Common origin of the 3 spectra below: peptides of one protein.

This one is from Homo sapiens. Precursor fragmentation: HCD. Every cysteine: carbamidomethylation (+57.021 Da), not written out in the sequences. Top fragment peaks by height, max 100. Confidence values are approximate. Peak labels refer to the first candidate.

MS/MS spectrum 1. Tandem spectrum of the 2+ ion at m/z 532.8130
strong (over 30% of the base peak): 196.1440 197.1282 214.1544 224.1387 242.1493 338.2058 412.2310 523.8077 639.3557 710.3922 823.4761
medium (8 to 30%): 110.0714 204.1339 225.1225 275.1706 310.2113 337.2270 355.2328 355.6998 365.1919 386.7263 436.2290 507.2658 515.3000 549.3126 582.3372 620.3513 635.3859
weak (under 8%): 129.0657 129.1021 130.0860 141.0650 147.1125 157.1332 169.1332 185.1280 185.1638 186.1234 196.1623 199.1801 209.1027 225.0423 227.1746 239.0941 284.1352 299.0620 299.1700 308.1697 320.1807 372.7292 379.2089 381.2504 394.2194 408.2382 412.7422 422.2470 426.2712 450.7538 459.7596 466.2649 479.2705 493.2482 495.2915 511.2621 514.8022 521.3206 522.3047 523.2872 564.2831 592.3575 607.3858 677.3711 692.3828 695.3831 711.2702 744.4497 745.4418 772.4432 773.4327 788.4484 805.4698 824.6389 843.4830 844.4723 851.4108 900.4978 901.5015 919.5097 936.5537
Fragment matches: 147.1125 = y_1, 204.1339 = y_2, 275.1706 = y_3, 412.2310 = y_4, 582.3372 = y_6, 639.3557 = y_7, 320.1807 = y_7^2, 710.3922 = y_8, 355.6998 = y_8^2, 823.4761 = y_9, 936.5537 = y_10, 242.1493 = b_2, 355.2328 = b_3, 426.2712 = b_4, 459.7596 = b_10^2, 129.1021 = y_1-H2O, 130.0860 = y_1-NH3, 186.1234 = y_2-H2O, 394.2194 = y_4-H2O, 224.1387 = b_2-H2O, 225.1225 = b_2-NH3, 338.2058 = b_3-NH3, 466.2649 = b_5-NH3, 522.3047 = b_6-H2O, 523.2872 = b_6-NH3, 635.3859 = b_7-H2O, 772.4432 = b_8-H2O, 773.4327 = b_8-NH3, 386.7263 = b_8-H2O^2, 843.4830 = b_9-H2O, 844.4723 = b_9-NH3, 422.2470 = b_9-H2O^2, 900.4978 = b_10-H2O, 450.7538 = b_10-H2O^2, 214.1544 = a_2, 523.8077 = precursor-H2O^2, 129.0657 = internal-AG, 157.1332 = internal-LA-CO, 185.1280 = internal-LA, 199.1801 = internal-LL-CO, 209.1027 = internal-HA, 227.1746 = internal-LL, 299.1700 = internal-LAGG, 308.1697 = internal-GLH, 365.1919 = internal-GGLH, 379.2089 = internal-GLHA, 110.0714 = immonium H
First choice: QLLAGGLHAGK (almost certain)

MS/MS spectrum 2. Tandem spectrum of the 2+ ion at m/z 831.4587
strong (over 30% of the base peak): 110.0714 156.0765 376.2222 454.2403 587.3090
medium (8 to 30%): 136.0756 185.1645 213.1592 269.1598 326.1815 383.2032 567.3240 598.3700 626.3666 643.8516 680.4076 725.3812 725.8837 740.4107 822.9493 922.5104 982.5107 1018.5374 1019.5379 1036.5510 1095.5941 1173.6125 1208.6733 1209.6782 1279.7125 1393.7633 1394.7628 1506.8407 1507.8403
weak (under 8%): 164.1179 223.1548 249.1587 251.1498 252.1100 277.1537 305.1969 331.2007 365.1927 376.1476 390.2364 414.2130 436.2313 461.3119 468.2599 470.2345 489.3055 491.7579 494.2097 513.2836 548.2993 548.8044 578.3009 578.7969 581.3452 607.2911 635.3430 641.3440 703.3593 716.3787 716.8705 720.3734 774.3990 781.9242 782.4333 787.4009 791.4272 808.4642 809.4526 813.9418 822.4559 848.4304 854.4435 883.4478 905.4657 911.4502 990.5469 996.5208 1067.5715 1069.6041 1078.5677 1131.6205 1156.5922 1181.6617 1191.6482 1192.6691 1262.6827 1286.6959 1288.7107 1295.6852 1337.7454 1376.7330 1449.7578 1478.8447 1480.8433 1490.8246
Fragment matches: 156.0765 = y_1, 269.1598 = y_2, 326.1815 = y_3, 383.2032 = y_4, 454.2403 = y_5, 567.3240 = y_6, 680.4076 = y_7, 808.4642 = y_8, 922.5104 = y_9, 1036.5510 = y_10, 1173.6125 = y_11, 587.3090 = y_11^2, 1286.6959 = y_12, 643.8516 = y_12^2, 1449.7578 = y_13, 725.3812 = y_13^2, 781.9242 = y_14^2, 213.1592 = b_2, 376.2222 = b_3, 489.3055 = b_4, 626.3666 = b_5, 740.4107 = b_6, 854.4435 = b_7, 982.5107 = b_8, 491.7579 = b_8^2, 1095.5941 = b_9, 548.2993 = b_9^2, 1208.6733 = b_10, 1279.7125 = b_11, 1393.7633 = b_13, 1506.8407 = b_14, 251.1498 = y_2-H2O, 365.1927 = y_4-H2O, 1156.5922 = y_11-NH3, 578.7969 = y_11-NH3^2, 635.3430 = y_12-NH3^2, 716.8705 = y_13-NH3^2, 1078.5677 = b_9-NH3, 1191.6482 = b_10-NH3, 1262.6827 = b_11-NH3, 1376.7330 = b_13-NH3, 185.1645 = a_2, 461.3119 = a_4, 598.3700 = a_5, 1478.8447 = a_14, 822.4559 = precursor-H2O^2, 822.9493 = precursor-NH3^2, 249.1587 = internal-LY-CO, 252.1100 = internal-HN, 277.1537 = internal-LY, 390.2364 = internal-LYL, 414.2130 = internal-YLH, 470.2345 = internal-NNQL, 494.2097 = internal-HNNQ, 110.0714 = immonium H, 136.0756 = immonium Y, 548.8044 = b_9^2+i, 725.8837 = y_13^2+i, 1209.6782 = b_10+i, 1394.7628 = b_13+i, 1507.8403 = b_14+i
First choice: VLYLHNNQLLAGGLH (almost certain)

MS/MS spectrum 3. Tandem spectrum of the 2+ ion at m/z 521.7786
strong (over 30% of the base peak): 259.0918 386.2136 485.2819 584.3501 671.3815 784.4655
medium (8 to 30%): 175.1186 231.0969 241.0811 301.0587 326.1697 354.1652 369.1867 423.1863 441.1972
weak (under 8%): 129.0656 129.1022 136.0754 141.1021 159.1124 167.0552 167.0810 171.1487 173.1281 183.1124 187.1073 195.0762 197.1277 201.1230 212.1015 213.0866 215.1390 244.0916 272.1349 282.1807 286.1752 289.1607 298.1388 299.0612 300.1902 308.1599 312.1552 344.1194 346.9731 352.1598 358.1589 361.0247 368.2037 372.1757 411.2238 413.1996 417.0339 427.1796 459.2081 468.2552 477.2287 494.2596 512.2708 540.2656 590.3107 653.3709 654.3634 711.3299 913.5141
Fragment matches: 175.1186 = y_1, 289.1607 = y_2, 386.2136 = y_3, 485.2819 = y_4, 584.3501 = y_5, 671.3815 = y_6, 784.4655 = y_7, 913.5141 = y_8, 259.0918 = b_2, 372.1757 = b_3, 459.2081 = b_4, 272.1349 = y_2-NH3, 368.2037 = y_3-H2O, 369.1867 = y_3-NH3, 468.2552 = y_4-NH3, 653.3709 = y_6-H2O, 241.0811 = b_2-H2O, 354.1652 = b_3-H2O, 441.1972 = b_4-H2O, 540.2656 = b_5-H2O, 231.0969 = a_2, 159.1124 = internal-SV-CO, 173.1281 = internal-IS-CO, 183.1124 = internal-IS-H2O, 187.1073 = internal-SV, 197.1277 = internal-VP, 201.1230 = internal-IS, 212.1015 = internal-PN, 282.1807 = internal-ISV-H2O, 286.1752 = internal-SVV, 300.1902 = internal-ISV
First choice: EEISVVPNR (almost certain)

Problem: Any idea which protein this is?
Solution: Interleukin-36 receptor antagonist protein (IL36RN, Q9UBH0).

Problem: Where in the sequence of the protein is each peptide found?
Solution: VLYLHNNQLLAGGLH (18-32), QLLAGGLHAGK (25-35), EEISVVPNR (40-48).

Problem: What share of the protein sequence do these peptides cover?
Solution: A total of 27 of 155 residues (17%).